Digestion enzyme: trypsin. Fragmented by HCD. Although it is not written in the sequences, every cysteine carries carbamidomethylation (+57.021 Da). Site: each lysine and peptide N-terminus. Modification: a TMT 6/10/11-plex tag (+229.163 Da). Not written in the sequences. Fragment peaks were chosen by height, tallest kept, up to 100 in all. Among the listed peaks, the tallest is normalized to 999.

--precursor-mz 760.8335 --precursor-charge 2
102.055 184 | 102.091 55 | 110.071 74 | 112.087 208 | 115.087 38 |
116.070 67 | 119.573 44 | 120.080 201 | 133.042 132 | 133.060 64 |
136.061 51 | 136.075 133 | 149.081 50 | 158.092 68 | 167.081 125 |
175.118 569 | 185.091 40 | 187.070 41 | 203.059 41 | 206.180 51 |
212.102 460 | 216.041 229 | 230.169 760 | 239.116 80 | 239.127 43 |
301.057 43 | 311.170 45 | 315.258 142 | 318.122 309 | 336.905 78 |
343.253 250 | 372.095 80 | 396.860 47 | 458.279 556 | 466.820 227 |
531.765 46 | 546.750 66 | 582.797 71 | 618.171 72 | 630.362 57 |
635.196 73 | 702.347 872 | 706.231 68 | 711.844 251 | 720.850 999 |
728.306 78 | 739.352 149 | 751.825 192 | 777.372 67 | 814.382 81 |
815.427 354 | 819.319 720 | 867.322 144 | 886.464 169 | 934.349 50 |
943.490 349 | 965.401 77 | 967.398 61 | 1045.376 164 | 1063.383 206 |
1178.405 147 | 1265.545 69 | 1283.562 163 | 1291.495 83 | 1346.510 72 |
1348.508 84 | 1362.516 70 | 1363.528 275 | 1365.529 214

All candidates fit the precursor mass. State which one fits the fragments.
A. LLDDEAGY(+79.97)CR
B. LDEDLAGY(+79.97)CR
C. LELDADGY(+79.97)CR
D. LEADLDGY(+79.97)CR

It's B: LDEDLAGY(+79.97)CR. Looking at matched b and y ions, we get 8 for A, 13 for B, 6 for C and 6 for D.

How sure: very strong, 99%
Annotated peaks:
m/z 175.118: y1 +R
m/z 635.196: y4 +GY(+79.97)C
m/z 706.231: y5 +A
m/z 819.319: y6 +L
m/z 934.349: y7 +D
m/z 1063.383: y8 +E
m/z 1178.405: y9 +D
m/z 343.253: b1 +L
m/z 458.279: b2 +D
m/z 702.347: b4 +ED
m/z 815.427: b5 +L
m/z 886.464: b6 +A
m/z 943.490: b7 +G
m/z 158.092: y1-17
m/z 318.122: y2-17
m/z 618.171: y4-17
m/z 1045.376: y8-18
m/z 315.258: a1
m/z 711.844: precursor-98^2
m/z 751.825: precursor-18^2
m/z 301.057: GY(+79.97) internal
m/z 372.095: AGY(+79.97) internal
m/z 102.055: imm(E)
m/z 112.087: imm(R-17)
m/z 133.042: imm(C(cam))
m/z 136.075: imm(Y)
m/z 216.041: imm(Y(ph))
m/z 230.169: whole tag